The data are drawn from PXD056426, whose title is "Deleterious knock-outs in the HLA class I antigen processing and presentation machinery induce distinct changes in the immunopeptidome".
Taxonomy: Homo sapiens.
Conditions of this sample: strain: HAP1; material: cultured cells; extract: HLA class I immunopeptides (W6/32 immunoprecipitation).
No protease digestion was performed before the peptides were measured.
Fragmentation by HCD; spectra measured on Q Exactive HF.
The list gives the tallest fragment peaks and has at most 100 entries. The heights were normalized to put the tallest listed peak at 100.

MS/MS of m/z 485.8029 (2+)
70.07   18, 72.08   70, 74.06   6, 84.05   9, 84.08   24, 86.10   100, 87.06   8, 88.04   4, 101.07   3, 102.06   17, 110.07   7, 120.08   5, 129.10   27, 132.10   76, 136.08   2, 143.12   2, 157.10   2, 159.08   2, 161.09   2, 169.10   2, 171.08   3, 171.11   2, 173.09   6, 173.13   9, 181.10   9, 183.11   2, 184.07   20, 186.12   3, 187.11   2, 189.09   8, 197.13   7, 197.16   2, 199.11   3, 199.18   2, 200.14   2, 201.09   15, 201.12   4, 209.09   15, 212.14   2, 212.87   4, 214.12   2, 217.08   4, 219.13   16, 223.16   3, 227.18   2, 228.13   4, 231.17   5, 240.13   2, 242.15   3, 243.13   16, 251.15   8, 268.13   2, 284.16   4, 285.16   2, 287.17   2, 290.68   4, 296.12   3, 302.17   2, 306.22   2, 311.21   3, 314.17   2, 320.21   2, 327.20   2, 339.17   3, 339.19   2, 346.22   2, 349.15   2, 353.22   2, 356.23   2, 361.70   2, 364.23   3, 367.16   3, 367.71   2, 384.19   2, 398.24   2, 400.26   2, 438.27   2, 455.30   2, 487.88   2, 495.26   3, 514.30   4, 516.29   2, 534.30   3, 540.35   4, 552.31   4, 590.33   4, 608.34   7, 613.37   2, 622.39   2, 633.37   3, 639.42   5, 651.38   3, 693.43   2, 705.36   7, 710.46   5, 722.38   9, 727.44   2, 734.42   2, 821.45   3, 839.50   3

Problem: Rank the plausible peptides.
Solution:
#1 KLLQGVAEL - highly likely, 95%

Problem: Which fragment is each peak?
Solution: 86.10: L/I immonium | 132.10: y1 | 72.08: V immonium | 129.10: GV-CO internal | 84.08: K-NH3 immonium | 102.06: E immonium | 243.13: y2-H2O | 201.09: AE internal | 84.05: E-H2O immonium | 173.09: AE-CO internal | 710.46: b7 | 639.42: b6 | 228.13: GVA internal | 540.35: b5 | 839.50: b8 | 242.15: LQ internal | 101.07: Q immonium | 311.21: b6-H2O²⁺ | 143.12: VA-CO internal | 398.24: LQGV internal | 199.18: LL-CO internal | 622.39: b6-NH3 | 227.18: LL internal | 171.11: VA internal | 314.17: y3-H2O | 157.10: GV internal | 285.16: QGV internal | 693.43: b7-NH3 | 320.21: b6²⁺

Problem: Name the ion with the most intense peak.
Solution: Assignment for m/z 86.10: L/I immonium, i.e. the immonium ion of leucine or isoleucine.